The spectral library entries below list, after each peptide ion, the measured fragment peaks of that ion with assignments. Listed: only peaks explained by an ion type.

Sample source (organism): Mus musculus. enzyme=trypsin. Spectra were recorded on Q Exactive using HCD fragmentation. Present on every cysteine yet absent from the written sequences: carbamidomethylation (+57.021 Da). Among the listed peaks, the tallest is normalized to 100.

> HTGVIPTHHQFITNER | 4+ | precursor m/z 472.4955
158.092 7 y(1)-NH3
175.118 42 y(1)
211.118 6 a(2)
221.102 5 b(2)-H2O
239.113 48 b(2)
258.144 6 internal TGV
266.124 12 internal HQ
275.124 11 internal HH
278.125 5 b(3)-H2O
296.134 18 b(3)
304.161 6 y(2)
318.155 7 internal PTH-H2O
336.165 6 internal PTH
367.208 31 a(4)
377.192 19 b(4)-H2O
395.203 100 b(4)
401.176 7 y(3)-NH3
418.203 21 y(3)
445.229 9 y(7)-H2O^2
480.292 8 a(5)
481.750 6 b(9)-H2O^2
490.278 10 b(5)-H2O
490.757 7 b(9)^2
508.287 22 b(5)
519.251 86 y(4)
522.764 16 y(8)^2
545.779 12 b(10)-H2O^2
554.784 11 b(10)^2
591.293 16 y(9)^2
601.282 10 internal PTHHQ
632.335 29 y(5)
641.815 5 y(10)^2
642.318 6 y(10)^2 isotope
690.343 17 y(11)^2
748.350 6 internal PTHHQF
779.402 29 y(6)
825.434 6 b(8)-H2O
843.444 8 b(8)
890.436 8 y(7)-NH3
907.460 33 y(7)
1044.519 30 y(8)
Confidence: firm, 99%

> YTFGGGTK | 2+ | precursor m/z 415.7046
74.060 8 imm. T
84.081 21 imm. K-NH3
120.081 15 imm. F
129.102 22 y(1)-H2O
130.086 6 y(1)-NH3
136.075 100 imm. Y
147.112 12 y(1)
216.097 4 internal GGT
237.122 18 a(2)
248.160 4 y(2)
265.117 5 b(2)
362.202 7 y(4)
419.224 17 y(5)
548.282 3 y(6)-H2O
566.292 23 y(6)
667.337 7 y(7)
Confidence: firm, 99%

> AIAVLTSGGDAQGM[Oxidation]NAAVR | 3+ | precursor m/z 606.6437
143.117 20 internal AV-CO
145.060 5 internal SG
157.133 86 a(2)
158.092 6 y(1)-NH3
171.075 6 internal TS-H2O
171.112 16 internal AV
175.118 42 y(1)
185.128 86 b(2)
185.164 5 internal VL-CO
187.143 9 internal LT-CO
189.086 7 internal TS
197.128 8 internal LT-H2O
200.102 5 internal AQ
202.081 4 internal SGG
213.159 7 internal VL
215.139 9 internal LT
230.076 8 internal GGD
256.164 100 b(3)
274.186 20 y(2)
284.195 15 internal IAV
301.112 5 internal GGDA
317.108 15 internal SGGD
327.237 18 a(4)
345.223 32 y(3)
355.233 30 b(4)
416.260 19 y(4)
440.320 5 a(5)
468.315 5 b(5)
530.302 36 y(5)
613.340 7 y(6)-CH4SO
670.361 67 y(7)-CH4SO
677.337 11 y(6)
734.358 71 y(7)
798.417 24 y(8)-CH4SO
845.391 9 y(8)-NH3
862.417 20 y(8)
869.460 15 y(9)-CH4SO
933.454 11 y(9)
1041.499 5 y(11)-CH4SO
1048.475 6 y(10)
1098.521 8 y(12)-CH4SO
1162.521 9 y(12)
1185.559 10 y(13)-CH4SO
1249.553 5 y(13)
1250.556 8 y(13) isotope
Confidence: firm, 99%

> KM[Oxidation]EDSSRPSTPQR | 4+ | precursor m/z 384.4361
112.087 11 imm. R-NH3
157.096 6 internal PS-CO
158.092 9 y(1)-NH3
175.118 58 y(1)
185.091 7 internal PS
198.123 5 internal PQ-CO
200.618 34 y(3)^2
212.138 12 b(2)-CH4SO
226.118 9 internal PQ
276.137 5 b(2)
286.150 25 y(2)-NH3
303.177 55 y(2)
313.161 4 internal SSR-H2O
331.172 4 internal SSR
400.230 100 y(3)
405.181 6 b(3)
416.684 8 b(7)-H2O^2
425.689 13 b(7)^2
464.752 9 y(8)^2
483.266 5 y(4)-H2O
501.276 6 y(4)
508.267 8 y(9)^2
508.727 18 b(9)-H2O^2
517.731 11 b(9)^2
520.206 7 b(4)
588.309 6 y(5)
Confidence: firm, 99%

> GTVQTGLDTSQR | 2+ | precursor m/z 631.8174
101.071 17 imm. Q
112.087 4 imm. R-NH3
131.081 6 a(2)
141.065 9 b(2)-H2O
159.076 9 b(2)
175.118 21 y(1)
228.133 20 internal VQ
230.112 6 internal QT
240.133 42 b(3)-H2O
258.144 9 b(3)
303.177 4 y(2)
368.191 4 b(4)-H2O
390.208 9 y(3)
491.255 48 y(4)
494.244 25 y(9)-H2O^2
526.257 5 b(6)-H2O
588.272 7 y(5)-H2O
606.281 31 y(5)
719.366 13 y(6)
776.387 81 y(7)
877.434 100 y(8)
987.481 10 y(9)-H2O
988.463 22 y(9)-NH3
1005.493 29 y(9)
Confidence: firm, 99%